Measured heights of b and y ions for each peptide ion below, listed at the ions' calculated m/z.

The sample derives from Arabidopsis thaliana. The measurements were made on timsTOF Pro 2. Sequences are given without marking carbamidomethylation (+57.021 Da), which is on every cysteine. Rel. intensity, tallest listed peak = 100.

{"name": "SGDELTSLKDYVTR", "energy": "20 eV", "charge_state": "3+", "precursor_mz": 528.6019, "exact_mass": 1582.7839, "moz": [502.214, 541.796, 598.338, 653.325, 662.859, 720.372, 748.883, 781.420, 803.378, 894.504, 981.536, 1046.500, 1082.584], "intensity": [66, 75, 79, 100, 80, 86, 74, 28, 37, 70, 54, 36, 65], "assignment": ["b5", "y9(2+)", "y10(2+)", "y5", "y11(2+)", "y12(2+)", "y13(2+)", "y6", "b8", "y7", "y8", "b10", "y9"]}

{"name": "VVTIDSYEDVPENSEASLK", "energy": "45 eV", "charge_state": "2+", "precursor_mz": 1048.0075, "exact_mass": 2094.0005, "moz": [300.192, 347.229, 413.276, 528.303, 547.309, 615.335, 778.398, 907.441, 974.479, 1022.468, 1073.547, 1121.536, 1188.574, 1317.617, 1567.712], "intensity": [90, 50, 100, 99, 73, 88, 94, 80, 84, 52, 57, 80, 75, 92, 76], "assignment": ["b3", "y3", "b4", "b5", "y5", "b6", "b7", "b8", "y9", "b9", "y10", "b10", "y11", "y12", "y14"]}

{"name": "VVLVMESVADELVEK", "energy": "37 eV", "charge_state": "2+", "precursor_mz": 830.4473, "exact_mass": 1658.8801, "moz": [276.155, 312.228, 375.224, 411.297, 488.308, 617.350, 671.380, 732.377, 803.415, 902.483, 989.515, 1043.544, 1118.558, 1172.587, 1249.598, 1285.671, 1348.667, 1461.750], "intensity": [48, 53, 46, 64, 40, 57, 65, 23, 100, 19, 30, 26, 25, 39, 42, 13, 38, 26], "assignment": ["y2", "b3", "y3", "b4", "y4", "y5", "b6", "y6", "y7", "y8", "y9", "b10", "y10", "b11", "y11", "b12", "y12", "y13"]}

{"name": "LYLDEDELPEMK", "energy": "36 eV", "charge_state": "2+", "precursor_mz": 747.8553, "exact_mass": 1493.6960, "moz": [504.249, 617.333, 746.375, 861.402, 990.445, 991.462, 1218.556, 1381.619], "intensity": [48, 32, 47, 74, 70, 93, 40, 100], "assignment": ["y4", "y5", "y6", "y7", "y8", "b8", "y10", "y11"]}

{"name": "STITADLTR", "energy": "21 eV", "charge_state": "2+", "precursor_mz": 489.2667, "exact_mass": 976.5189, "moz": [302.171, 474.256, 504.278, 575.315, 676.362, 789.446, 890.494], "intensity": [41, 36, 10, 100, 81, 53, 49], "assignment": ["b3", "b5", "y4", "y5", "y6", "y7", "y8"]}

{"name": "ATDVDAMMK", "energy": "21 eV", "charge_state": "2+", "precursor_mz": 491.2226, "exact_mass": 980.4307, "moz": [480.231, 595.258, 694.326, 809.353, 910.401], "intensity": [50, 73, 80, 100, 48], "assignment": ["y4", "y5", "y6", "y7", "y8"]}

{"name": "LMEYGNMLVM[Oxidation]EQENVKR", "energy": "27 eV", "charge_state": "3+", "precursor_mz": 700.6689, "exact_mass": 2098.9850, "moz": [245.132, 374.174, 516.325, 537.238, 574.790, 696.852, 863.916, 902.469, 928.438, 993.958, 1049.504, 1148.573], "intensity": [44, 82, 30, 5, 79, 100, 47, 27, 100, 67, 46, 11], "assignment": ["b2", "b3", "y4", "b4", "y9(2+)", "y11(2+)", "y14(2+)", "y7", "y15(2+)", "y16(2+)", "y8", "y9"]}